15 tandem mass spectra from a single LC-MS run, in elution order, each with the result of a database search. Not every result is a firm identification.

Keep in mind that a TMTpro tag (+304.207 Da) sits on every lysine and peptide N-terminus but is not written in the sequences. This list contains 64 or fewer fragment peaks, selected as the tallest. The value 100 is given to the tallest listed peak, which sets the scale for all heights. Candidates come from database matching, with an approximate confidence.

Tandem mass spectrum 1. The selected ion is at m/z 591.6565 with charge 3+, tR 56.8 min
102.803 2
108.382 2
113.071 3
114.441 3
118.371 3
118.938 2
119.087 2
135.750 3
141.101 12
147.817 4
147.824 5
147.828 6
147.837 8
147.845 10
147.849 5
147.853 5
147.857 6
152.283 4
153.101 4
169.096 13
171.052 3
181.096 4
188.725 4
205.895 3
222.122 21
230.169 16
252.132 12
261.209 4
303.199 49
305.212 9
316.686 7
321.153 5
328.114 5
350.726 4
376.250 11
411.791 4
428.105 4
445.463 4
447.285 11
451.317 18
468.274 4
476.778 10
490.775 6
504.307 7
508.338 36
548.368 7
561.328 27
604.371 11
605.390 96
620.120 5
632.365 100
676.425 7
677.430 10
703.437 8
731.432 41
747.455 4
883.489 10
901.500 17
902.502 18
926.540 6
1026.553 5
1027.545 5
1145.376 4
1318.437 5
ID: AAGGAVST[+79.9663]PAPGK picked at isotope +1 (confidence 80%); AAGGAVS[+79.9663]TPAPGK picked at isotope +1 (confidence 20%)
Same sequence; the site is what is uncertain.
Peak annotations (top candidate): 451.317 = y1; 508.338 = y2; 605.390 = y3; 303.199 = y3^2+; 676.425 = y4; 376.250 = b1; 447.285 = b2; 504.307 = b3; 561.328 = b4; 632.365 = b5; 731.432 = b6; 901.500 = b8-H3PO4; 604.371 = a5; 703.437 = a6; 141.101 = int PA-CO; 169.096 = int PA; 305.212 = intact tag; 677.430 = y4 M+1; 902.502 = b8-H3PO4 M+1

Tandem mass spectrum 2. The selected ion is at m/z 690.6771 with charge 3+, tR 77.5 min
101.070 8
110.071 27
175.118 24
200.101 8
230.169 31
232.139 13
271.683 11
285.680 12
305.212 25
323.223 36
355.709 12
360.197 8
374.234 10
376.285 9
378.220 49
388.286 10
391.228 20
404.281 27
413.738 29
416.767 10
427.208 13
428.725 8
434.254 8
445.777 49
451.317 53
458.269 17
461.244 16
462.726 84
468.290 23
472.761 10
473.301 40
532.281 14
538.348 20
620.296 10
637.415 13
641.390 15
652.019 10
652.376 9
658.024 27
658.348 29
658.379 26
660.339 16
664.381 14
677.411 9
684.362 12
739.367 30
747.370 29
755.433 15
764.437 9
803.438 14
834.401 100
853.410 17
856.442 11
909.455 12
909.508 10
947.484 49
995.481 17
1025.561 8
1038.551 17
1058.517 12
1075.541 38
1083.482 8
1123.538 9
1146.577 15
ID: VS[+79.9663]PANAAQISSQATANR (confidence 99%)
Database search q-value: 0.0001
Peak annotations: 175.118 = y1; 360.197 = y3; 461.244 = y4; 532.281 = y5; 660.339 = y6; 747.370 = y7; 834.401 = y8; 947.484 = y9; 1075.541 = y10; 1146.577 = y11; 404.281 = b1; 739.367 = b4; 853.410 = b5; 995.481 = b7; 1123.538 = b8; 1058.517 = y10-NH3; 473.301 = b2-H3PO4; 641.390 = b4-H3PO4; 755.433 = b5-H3PO4; 1025.561 = b8-H3PO4; 376.285 = a1; 658.024 = parent-H3PO4^3+; 101.070 = Q immonium; 305.212 = intact tag

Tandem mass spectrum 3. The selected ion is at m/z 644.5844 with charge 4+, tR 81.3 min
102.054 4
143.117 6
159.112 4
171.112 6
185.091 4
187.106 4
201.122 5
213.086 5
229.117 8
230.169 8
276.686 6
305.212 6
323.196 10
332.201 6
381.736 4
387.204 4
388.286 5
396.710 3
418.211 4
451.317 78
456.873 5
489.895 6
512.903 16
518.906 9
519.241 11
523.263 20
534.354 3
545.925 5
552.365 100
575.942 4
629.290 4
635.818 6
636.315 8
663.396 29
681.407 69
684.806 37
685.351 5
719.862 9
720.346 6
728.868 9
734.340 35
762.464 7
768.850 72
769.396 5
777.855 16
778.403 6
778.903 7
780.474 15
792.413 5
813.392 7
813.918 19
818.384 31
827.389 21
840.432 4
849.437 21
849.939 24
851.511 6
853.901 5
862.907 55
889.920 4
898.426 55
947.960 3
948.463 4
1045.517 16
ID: SEDRPSS[+79.9663]PQVSVAAVETK (confidence 75%); SEDRPS[+79.9663]SPQVSVAAVETK (confidence 20%)
Same sequence; the site is what is uncertain.
Peak annotations (top candidate): 451.317 = y1; 552.365 = y2; 276.686 = y2^2+; 681.407 = y3; 780.474 = y4; 851.511 = y5; 636.315 = b3; 792.413 = b4; 396.710 = b4^2+; 684.806 = b9^2+; 734.340 = b10^2+; 777.855 = b11^2+; 827.389 = b12^2+; 862.907 = b13^2+; 898.426 = b14^2+; 947.960 = b15^2+; 534.354 = y2-H2O; 663.396 = y3-H2O; 332.201 = y3-H2O^2+; 762.464 = y4-H2O; 381.736 = y4-H2O^2+; 1045.517 = b7-H3PO4; 523.263 = b7-H3PO4^2+; 635.818 = b9-H3PO4^2+; 685.351 = b10-H3PO4^2+; 728.868 = b11-H3PO4^2+; 768.850 = b11-H2O^2+; 778.403 = b12-H3PO4^2+; 818.384 = b12-H2O^2+; 813.918 = b13-H3PO4^2+; 853.901 = b13-H2O^2+; 849.437 = b14-H3PO4^2+; 889.920 = b14-NH3^2+; 143.117 = int VA-CO; 159.112 = int VS-CO; 171.112 = int VA; 185.091 = int PS; 187.106 = int VS; 201.122 = int VE-CO; 229.117 = int VE; 102.054 = E immonium; 305.212 = intact tag; 778.903 = b12-H3PO4^2+ M+1; 849.939 = b14-H3PO4^2+ M+1; 948.463 = b15^2+ M+1

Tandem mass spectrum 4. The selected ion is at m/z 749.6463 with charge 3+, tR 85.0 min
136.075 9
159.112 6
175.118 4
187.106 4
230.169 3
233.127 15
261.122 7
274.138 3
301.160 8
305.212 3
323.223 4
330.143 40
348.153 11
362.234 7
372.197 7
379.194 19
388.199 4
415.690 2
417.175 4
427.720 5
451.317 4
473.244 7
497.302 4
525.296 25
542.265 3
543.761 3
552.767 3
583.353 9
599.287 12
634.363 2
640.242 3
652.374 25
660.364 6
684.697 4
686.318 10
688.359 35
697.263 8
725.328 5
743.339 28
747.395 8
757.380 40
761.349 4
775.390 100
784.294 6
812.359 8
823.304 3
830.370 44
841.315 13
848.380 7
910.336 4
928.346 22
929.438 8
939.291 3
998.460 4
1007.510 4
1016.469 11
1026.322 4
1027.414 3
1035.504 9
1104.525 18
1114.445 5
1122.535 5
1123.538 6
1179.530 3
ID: GYYSPYSVSGSGS[+79.9663]TAGS[+79.9663]R (confidence 90%)
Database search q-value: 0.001
Peak annotations: 175.118 = y1; 939.291 = y9; 1026.322 = y10; 362.234 = b1; 525.296 = b2; 688.359 = b3; 775.390 = b4; 1035.504 = b6; 1122.535 = b7; 301.160 = y3-H3PO4; 372.197 = y4-H3PO4; 473.244 = y5-H3PO4; 640.242 = y6-H3PO4; 697.263 = y7-H3PO4; 784.294 = y8-H3PO4; 841.315 = y9-H3PO4; 928.346 = y10-H3PO4; 1027.414 = y11-H3PO4; 1114.445 = y12-H3PO4; 757.380 = b4-H2O; 1104.525 = b7-H2O; 497.302 = a2; 660.364 = a3; 747.395 = a4; 1007.510 = a6; 159.112 = int SV-CO; 187.106 = int SV; 233.127 = int PY-CO; 261.122 = int PY; 274.138 = int SVS; 330.143 = int YSP-H2O; 348.153 = int YSP; 136.075 = Y immonium; 305.212 = intact tag; 1123.538 = b7 M+1

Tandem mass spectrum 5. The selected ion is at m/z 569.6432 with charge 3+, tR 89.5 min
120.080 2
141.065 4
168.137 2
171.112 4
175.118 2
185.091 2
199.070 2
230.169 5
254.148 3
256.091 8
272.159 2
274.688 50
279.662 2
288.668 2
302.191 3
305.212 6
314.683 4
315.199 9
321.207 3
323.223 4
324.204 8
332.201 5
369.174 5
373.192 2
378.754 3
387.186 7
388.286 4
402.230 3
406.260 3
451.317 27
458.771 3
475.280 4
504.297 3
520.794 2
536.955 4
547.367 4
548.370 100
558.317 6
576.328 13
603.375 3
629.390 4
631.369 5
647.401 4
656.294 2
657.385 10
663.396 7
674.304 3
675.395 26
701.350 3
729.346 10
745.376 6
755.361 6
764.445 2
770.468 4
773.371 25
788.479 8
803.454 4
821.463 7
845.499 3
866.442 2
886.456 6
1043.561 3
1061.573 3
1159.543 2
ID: TS[+79.9663]TVLGTDPK (confidence 95%)
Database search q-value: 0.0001
Peak annotations: 451.317 = y1; 548.370 = y2; 274.688 = y2^2+; 663.396 = y3; 332.201 = y3^2+; 764.445 = y4; 821.463 = y5; 406.260 = b1; 674.304 = b3; 773.371 = b4; 886.456 = b5; 1159.543 = b8; 803.454 = y5-H2O; 402.230 = y5-H2O^2+; 458.771 = y6-H2O^2+; 475.280 = b2-H3PO4; 576.328 = b3-H3PO4; 656.294 = b3-H2O; 675.395 = b4-H3PO4; 755.361 = b4-H2O; 788.479 = b5-H3PO4; 845.499 = b6-H3PO4; 1061.573 = b8-H3PO4; 745.376 = a4; 171.112 = int LG; 254.148 = int LGT-H2O; 272.159 = int LGT; 387.186 = int LGTD; 305.212 = intact tag

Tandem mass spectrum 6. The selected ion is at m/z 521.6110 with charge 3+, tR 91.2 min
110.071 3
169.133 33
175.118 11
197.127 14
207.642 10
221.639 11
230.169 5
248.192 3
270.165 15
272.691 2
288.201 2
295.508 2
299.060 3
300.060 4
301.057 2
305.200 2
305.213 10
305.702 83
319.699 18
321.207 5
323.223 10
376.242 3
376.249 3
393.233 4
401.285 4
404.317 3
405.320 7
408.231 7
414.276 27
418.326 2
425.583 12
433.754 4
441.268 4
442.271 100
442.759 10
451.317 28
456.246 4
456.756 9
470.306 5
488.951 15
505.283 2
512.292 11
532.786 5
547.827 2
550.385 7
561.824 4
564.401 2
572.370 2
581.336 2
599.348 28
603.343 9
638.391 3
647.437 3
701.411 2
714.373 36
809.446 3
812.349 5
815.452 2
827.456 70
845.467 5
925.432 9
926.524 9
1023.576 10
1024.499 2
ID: HPVLDES[+79.9663]LIR (confidence 99%)
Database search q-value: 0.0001
Peak annotations: 175.118 = y1; 288.201 = y2; 401.285 = y3; 812.349 = y6; 925.432 = y7; 1024.499 = y8; 442.271 = b1; 221.639 = b1^2+; 270.165 = b2^2+; 638.391 = b3; 319.699 = b3^2+; 376.242 = b4^2+; 433.754 = b5^2+; 470.306 = y4-H3PO4; 599.348 = y5-H3PO4; 714.373 = y6-H3PO4; 827.456 = y7-H3PO4; 926.524 = y8-H3PO4; 1023.576 = y9-H3PO4; 512.292 = y9-H3PO4^2+; 532.786 = b7-H3PO4^2+; 414.276 = a1; 488.951 = parent-H3PO4^3+; 169.133 = int PV-CO; 197.127 = int PV; 110.071 = H immonium; 305.213 = intact tag

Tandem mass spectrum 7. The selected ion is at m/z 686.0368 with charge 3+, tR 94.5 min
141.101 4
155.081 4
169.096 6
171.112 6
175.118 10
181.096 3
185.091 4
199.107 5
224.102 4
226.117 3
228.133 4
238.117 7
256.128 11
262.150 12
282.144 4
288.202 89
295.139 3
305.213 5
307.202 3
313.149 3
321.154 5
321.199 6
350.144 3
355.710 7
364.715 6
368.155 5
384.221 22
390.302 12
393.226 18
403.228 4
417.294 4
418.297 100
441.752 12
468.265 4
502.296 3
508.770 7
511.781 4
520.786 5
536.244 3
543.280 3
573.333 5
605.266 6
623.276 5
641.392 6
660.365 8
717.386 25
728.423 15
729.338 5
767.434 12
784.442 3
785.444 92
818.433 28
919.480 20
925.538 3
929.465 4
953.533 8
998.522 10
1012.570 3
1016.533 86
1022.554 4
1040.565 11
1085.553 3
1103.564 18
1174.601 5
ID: LPS[-18.0106]GSGPASPTTGSAVDIR (confidence 80%); LPSGS[-18.0106]GPASPTTGSAVDIR (confidence 5%)
Same sequence; the site is what is uncertain.
Peak annotations (top candidate): 175.118 = y1; 288.202 = y2; 403.228 = y3; 502.296 = y4; 573.333 = y5; 660.365 = y6; 717.386 = y7; 818.433 = y8; 919.480 = y9; 1016.533 = y10; 508.770 = y10^2+; 1103.564 = y11; 1174.601 = y12; 418.297 = b1; 641.392 = b4; 728.423 = b5; 785.444 = b6; 953.533 = b8; 1040.565 = b9; 998.522 = y10-H2O; 1085.553 = y11-H2O; 543.280 = y11-H2O^2+; 767.434 = b6-H2O; 1022.554 = b9-H2O; 390.302 = a1; 925.538 = a8; 1012.570 = a9; 141.101 = int PA-CO; 155.081 = int GP; 169.096 = int PA; 171.112 = int AV; 181.096 = int PT-H2O; 185.091 = int SP; 199.107 = int PT; 224.102 = int PS[-18.0106]G; 226.117 = int GPA; 238.117 = int PAS-H2O; 256.128 = int PAS; 313.149 = int SGPA; 368.155 = int PS[-18.0106]GSG; 305.213 = intact tag

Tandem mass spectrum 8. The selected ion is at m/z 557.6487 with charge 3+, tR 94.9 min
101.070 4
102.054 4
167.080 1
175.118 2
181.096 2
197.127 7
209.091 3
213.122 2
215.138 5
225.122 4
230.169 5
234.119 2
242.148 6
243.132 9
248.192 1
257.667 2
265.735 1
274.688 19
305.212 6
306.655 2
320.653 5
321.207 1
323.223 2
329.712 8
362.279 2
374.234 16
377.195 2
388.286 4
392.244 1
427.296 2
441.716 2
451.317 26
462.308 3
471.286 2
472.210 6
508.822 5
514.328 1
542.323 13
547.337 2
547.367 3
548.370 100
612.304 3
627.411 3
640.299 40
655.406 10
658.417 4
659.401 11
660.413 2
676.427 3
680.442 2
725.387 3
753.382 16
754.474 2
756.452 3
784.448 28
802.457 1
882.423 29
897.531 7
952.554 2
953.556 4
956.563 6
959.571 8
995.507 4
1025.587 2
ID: S[+79.9663]PALEIQPK (confidence 99%)
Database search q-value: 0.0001
Peak annotations: 451.317 = y1; 548.370 = y2; 274.688 = y2^2+; 676.427 = y3; 472.210 = b1; 640.299 = b3; 753.382 = b4; 882.423 = b5; 995.507 = b6; 658.417 = y3-H2O; 659.401 = y3-NH3; 471.286 = b2-H3PO4; 542.323 = b3-H3PO4; 655.406 = b4-H3PO4; 784.448 = b5-H3PO4; 897.531 = b6-H3PO4; 1025.587 = b7-H3PO4; 612.304 = a3; 725.387 = a4; 215.138 = int LE-CO; 225.122 = int LE-H2O; 242.148 = int IQ; 243.132 = int LE; 101.070 = Q immonium; 102.054 = E immonium; 305.212 = intact tag

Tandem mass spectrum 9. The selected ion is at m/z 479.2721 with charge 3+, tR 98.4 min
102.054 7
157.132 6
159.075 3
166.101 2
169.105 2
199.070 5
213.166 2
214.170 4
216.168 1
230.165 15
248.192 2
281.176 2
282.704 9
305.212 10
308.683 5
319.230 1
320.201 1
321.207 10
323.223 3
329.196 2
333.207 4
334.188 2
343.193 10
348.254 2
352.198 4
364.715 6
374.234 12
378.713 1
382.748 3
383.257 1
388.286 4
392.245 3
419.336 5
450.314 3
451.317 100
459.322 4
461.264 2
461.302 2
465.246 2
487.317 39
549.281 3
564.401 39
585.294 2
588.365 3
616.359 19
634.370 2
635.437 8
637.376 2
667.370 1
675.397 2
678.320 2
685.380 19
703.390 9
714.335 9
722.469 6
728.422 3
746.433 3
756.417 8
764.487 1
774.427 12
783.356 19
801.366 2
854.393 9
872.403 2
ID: S[+79.9663]LESALK (confidence 90%)
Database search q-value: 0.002
Peak annotations: 451.317 = y1; 564.401 = y2; 282.704 = y2^2+; 635.437 = y3; 722.469 = y4; 585.294 = b2; 714.335 = b3; 801.366 = b4; 872.403 = b5; 487.317 = b2-H3PO4; 616.359 = b3-H3PO4; 703.390 = b4-H3PO4; 783.356 = b4-H2O; 774.427 = b5-H3PO4; 854.393 = b5-H2O; 159.075 = int SA; 102.054 = E immonium; 305.212 = intact tag

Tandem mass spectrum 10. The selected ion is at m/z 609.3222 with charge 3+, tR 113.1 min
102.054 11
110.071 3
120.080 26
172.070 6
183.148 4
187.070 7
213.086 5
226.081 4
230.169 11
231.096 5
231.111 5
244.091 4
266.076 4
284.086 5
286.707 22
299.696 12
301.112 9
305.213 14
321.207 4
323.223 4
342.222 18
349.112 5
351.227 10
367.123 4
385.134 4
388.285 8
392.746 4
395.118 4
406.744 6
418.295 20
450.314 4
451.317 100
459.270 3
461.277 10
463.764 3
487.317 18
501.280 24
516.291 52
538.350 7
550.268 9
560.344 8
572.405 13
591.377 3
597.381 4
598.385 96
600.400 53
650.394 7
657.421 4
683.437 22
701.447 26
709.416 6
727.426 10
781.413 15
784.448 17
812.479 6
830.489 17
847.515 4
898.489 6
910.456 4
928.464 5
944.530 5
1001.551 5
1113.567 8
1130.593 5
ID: LS[+79.9663]ITENGEFK (confidence 99%)
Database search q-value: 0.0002
Peak annotations: 451.317 = y1; 598.385 = y2; 299.696 = y2^2+; 727.426 = y3; 784.448 = y4; 898.489 = y5; 418.295 = b1; 928.464 = b5; 709.416 = y3-H2O; 487.317 = b2-H3PO4; 600.400 = b3-H3PO4; 701.447 = b4-H3PO4; 781.413 = b4-H2O; 830.489 = b5-H3PO4; 910.456 = b5-H2O; 944.530 = b6-H3PO4; 1001.551 = b7-H3PO4; 1130.593 = b8-H3PO4; 172.070 = int NG; 187.070 = int GE; 213.086 = int TE-H2O; 226.081 = int EN-H2O; 231.096 = int TE; 244.091 = int EN; 301.112 = int ENG; 102.054 = E immonium; 120.080 = F immonium; 305.213 = intact tag

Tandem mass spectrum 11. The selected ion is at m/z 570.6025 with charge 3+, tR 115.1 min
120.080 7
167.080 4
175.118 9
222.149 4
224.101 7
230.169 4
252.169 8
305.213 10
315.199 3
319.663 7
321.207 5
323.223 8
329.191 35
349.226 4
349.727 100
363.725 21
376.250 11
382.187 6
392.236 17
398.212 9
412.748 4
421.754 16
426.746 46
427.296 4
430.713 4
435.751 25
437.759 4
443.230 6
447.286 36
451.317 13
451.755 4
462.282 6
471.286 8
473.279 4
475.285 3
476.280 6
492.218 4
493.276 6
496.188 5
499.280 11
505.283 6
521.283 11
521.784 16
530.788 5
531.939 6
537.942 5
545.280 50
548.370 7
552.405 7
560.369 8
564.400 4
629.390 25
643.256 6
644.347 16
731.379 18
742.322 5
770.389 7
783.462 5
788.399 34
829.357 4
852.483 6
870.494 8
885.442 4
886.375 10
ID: AALS[+79.9663]PGSVFS[+79.9663]PGR (confidence 99%)
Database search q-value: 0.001
Peak annotations: 175.118 = y1; 329.191 = y3; 496.188 = y4; 643.256 = y5; 742.322 = y6; 829.357 = y7; 886.375 = y8; 492.218 = y9^2+; 376.250 = b1; 447.286 = b2; 560.369 = b3; 398.212 = y4-H3PO4; 545.280 = y5-H3PO4; 644.347 = y6-H3PO4; 731.379 = y7-H3PO4; 788.399 = y8-H3PO4; 443.230 = y9-H3PO4^2+; 629.390 = b4-H3PO4; 783.462 = b6-H3PO4; 870.494 = b7-H3PO4; 537.942 = parent-H3PO4^3+; 120.080 = F immonium; 305.213 = intact tag

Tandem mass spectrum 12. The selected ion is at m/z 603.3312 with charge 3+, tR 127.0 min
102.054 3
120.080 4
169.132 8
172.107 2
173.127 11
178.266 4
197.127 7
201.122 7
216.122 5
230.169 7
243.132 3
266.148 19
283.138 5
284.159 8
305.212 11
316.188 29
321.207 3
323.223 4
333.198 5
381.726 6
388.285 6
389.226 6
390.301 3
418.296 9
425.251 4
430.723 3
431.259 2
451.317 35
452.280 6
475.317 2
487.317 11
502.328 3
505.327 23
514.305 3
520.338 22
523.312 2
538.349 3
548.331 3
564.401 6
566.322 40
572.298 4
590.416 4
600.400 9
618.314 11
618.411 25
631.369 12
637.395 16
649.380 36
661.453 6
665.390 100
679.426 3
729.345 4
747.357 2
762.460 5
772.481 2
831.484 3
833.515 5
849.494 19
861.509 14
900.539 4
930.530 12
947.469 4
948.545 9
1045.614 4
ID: FNVPVSLES[+79.9663]K (confidence 99%)
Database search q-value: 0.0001
Peak annotations: 451.317 = y1; 618.314 = y2; 747.357 = y3; 430.723 = y4^2+; 947.469 = y5; 572.298 = y7^2+; 452.280 = b1; 566.322 = b2; 665.390 = b3; 861.509 = b5; 948.545 = b6; 520.338 = y2-H3PO4; 649.380 = y3-H3PO4; 729.345 = y3-H2O; 762.460 = y4-H3PO4; 849.494 = y5-H3PO4; 425.251 = y5-H3PO4^2+; 1045.614 = y7-H3PO4; 523.312 = y7-H3PO4^2+; 930.530 = b6-H2O; 637.395 = a3; 833.515 = a5; 169.132 = int VP-CO; 173.127 = int SL-CO; 197.127 = int VP; 201.122 = int SL; 243.132 = int LE; 266.148 = int PVS-H2O; 284.159 = int PVS; 102.054 = E immonium; 120.080 = F immonium; 305.212 = intact tag

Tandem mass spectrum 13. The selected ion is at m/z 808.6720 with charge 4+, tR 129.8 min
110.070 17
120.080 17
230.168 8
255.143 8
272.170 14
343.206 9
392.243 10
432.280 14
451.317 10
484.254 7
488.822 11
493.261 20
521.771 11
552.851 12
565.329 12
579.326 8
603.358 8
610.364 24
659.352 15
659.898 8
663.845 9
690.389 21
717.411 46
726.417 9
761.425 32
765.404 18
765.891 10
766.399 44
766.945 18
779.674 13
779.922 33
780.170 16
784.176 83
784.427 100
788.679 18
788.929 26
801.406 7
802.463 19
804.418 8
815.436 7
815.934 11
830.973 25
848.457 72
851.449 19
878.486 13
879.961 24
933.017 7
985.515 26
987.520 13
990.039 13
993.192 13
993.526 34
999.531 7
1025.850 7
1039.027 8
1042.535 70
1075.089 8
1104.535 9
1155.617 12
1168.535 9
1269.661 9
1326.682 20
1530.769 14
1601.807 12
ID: KGS[+79.9663]LQDVDVAGFGNLGHSASFLAPR (confidence 95%)
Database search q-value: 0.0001
Peak annotations: 272.170 = y2; 343.206 = y3; 603.358 = y5; 690.389 = y6; 761.425 = y7; 848.457 = y8; 985.515 = y9; 493.261 = y9^2+; 1042.535 = y10; 521.771 = y10^2+; 1155.617 = y11; 1269.661 = y12; 1326.682 = y13; 663.845 = y13^2+; 1530.769 = y15; 765.891 = y15^2+; 1601.807 = y16; 801.406 = y16^2+; 659.352 = b6^2+; 766.399 = b8^2+; 815.934 = b9^2+; 851.449 = b10^2+; 879.961 = b11^2+; 1039.027 = b14^2+; 255.143 = y2-NH3; 484.254 = y9-H2O^2+; 432.280 = b3-H3PO4^2+; 488.822 = b4-H3PO4^2+; 552.851 = b5-H3PO4^2+; 610.364 = b6-H3PO4^2+; 659.898 = b7-H3PO4^2+; 717.411 = b8-H3PO4^2+; 766.945 = b9-H3PO4^2+; 802.463 = b10-H3PO4^2+; 830.973 = b11-H3PO4^2+; 933.017 = b13-H3PO4^2+; 990.039 = b14-H3PO4^2+; 1075.089 = b16-H3PO4^2+; 784.176 = parent-H3PO4^4+; 804.418 = parent-NH3^4+; 110.070 = H immonium; 120.080 = F immonium; 784.427 = parent-H3PO4^4+ M+1

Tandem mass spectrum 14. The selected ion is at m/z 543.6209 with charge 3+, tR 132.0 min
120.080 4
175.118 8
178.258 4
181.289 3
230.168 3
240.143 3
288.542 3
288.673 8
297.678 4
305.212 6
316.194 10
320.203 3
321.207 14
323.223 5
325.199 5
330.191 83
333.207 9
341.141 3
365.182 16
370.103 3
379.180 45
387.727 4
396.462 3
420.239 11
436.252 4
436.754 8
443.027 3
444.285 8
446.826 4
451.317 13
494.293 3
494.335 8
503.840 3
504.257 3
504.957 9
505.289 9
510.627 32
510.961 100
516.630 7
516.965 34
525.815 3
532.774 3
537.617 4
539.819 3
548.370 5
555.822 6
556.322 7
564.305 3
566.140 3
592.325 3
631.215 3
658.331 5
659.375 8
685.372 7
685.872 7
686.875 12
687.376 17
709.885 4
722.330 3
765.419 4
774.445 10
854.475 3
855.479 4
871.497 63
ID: unassigned

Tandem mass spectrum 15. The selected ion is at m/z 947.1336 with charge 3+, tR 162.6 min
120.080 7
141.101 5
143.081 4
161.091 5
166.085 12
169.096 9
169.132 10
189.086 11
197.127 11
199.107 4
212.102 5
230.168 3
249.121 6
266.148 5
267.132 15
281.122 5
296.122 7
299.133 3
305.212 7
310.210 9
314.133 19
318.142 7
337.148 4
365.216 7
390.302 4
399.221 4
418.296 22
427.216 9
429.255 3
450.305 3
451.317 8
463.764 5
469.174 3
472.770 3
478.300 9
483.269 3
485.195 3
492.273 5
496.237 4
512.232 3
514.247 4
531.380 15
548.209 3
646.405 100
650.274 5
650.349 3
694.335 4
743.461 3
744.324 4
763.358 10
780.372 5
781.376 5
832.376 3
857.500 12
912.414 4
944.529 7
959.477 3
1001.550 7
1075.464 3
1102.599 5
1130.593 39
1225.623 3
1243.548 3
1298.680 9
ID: ILDPNSGEPAPVLSS[+79.9663]PTPTDLSTF (confidence 65%); ILDPNSGEPAPVLSSPT[+79.9663]PTDLSTF (confidence 20%); ILDPNSGEPAPVLS[+79.9663]SPTPTDLSTF (confidence 15%)
Same sequence; the site is what is uncertain.
Peak annotations (top candidate): 166.085 = y1; 267.132 = y2; 780.372 = y7; 418.296 = b1; 531.380 = b2; 646.405 = b3; 743.461 = b4; 857.500 = b5; 944.529 = b6; 1001.550 = b7; 1130.593 = b8; 1298.680 = b10; 249.121 = y2-H2O; 390.302 = a1; 1102.599 = a8; 141.101 = int PA-CO; 161.091 = int ST-CO; 169.096 = int PA; 169.132 = int PV-CO; 189.086 = int ST; 197.127 = int PV; 199.107 = int PT; 212.102 = int PN; 266.148 = int PAP; 281.122 = int PNS-H2O; 296.122 = int PTD-H2O; 299.133 = int PNS; 310.210 = int PVL; 314.133 = int PTD; 365.216 = int PAPV; 427.216 = int PTDL; 478.300 = int PAPVL; 485.195 = int PNSGE; 512.232 = int PTPTD; 514.247 = int PTDLS; 120.080 = F immonium; 305.212 = intact tag

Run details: Phosphoproteomics runs (pSer/pThr/pTyr) of TMT-labelled multiplexed samples, acquired in several TMT batches, each fractionated before LC-MS. Experimental condition: fraction: 7. Protein digestion was performed with trypsin. Fragmentation was done with HCD.